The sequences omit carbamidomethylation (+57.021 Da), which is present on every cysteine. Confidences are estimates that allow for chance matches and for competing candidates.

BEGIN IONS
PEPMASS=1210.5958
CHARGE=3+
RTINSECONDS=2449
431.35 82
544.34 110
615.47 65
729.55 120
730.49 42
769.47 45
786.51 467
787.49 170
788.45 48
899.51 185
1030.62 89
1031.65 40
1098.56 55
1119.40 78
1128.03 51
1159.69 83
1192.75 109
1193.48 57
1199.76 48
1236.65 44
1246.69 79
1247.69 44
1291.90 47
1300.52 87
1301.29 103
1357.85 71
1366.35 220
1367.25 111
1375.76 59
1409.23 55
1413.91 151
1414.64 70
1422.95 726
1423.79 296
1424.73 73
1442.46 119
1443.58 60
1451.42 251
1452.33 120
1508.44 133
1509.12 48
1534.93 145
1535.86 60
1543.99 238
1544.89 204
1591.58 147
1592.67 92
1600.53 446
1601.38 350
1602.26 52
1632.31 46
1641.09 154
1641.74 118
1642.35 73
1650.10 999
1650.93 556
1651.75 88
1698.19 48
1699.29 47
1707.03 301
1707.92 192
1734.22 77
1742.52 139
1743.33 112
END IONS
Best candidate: AADTPDGLEDLKDSLAALEISEESEMIGNALVNAK
Confidence: fairly high, 90%
Mods: none; Chemical formula: C153H253N39O60S; Backbone bonds with an ion: 14 of 34; Measured neutral mass: 3628.766 Da; Residues whose order the peaks leave open: A1-L11, K12-E22
Fragment annotation: 1650.10 b32(2+) | 1422.95 b27(2+) | 786.51 y8 | 1600.53 b31(2+) | 1707.03 b33(2+) | 1451.42 b28(2+) | 1543.99 b30(2+) | 1366.35 b26(2+) | 899.51 y9 | 787.49 y8 iso1 | 1641.09 b32-18(2+) | 1413.91 b27-18(2+) | 1591.58 y15 or b31-18(2+) | 1534.93 b30-18(2+) | 1742.52 b34(2+) | 1508.44 b29(2+) | 729.55 y7 | 1442.46 b28-18(2+) | 544.34 y5 | 1192.75 b23(2+) | 1030.62 y10 | 1300.52 b25(2+) | 1159.69 y11 | 431.35 y4 | 1246.69 y12 | 615.47 y6 | 1375.76 y13 | 1098.56 b11 | 1128.03 b22(2+) | 769.47 y8-17 | 1247.69 y12 iso1 | 730.49 y7 iso1 | 1031.65 y10 iso1

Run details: In terms of species, the sample is from Eubacterium limosum. Conditions of this sample: strain: ATCC 8486; genome: CP019962.1; material: cells; treatment: gamma-butyrobetaine as growth substrate; dose: 50 mM; medium: defined anaerobic low salt medium. Digestion enzyme: trypsin. Instrument of acquisition: Orbitrap Fusion. The fragment scans are low resolution (about ±0.5 m/z).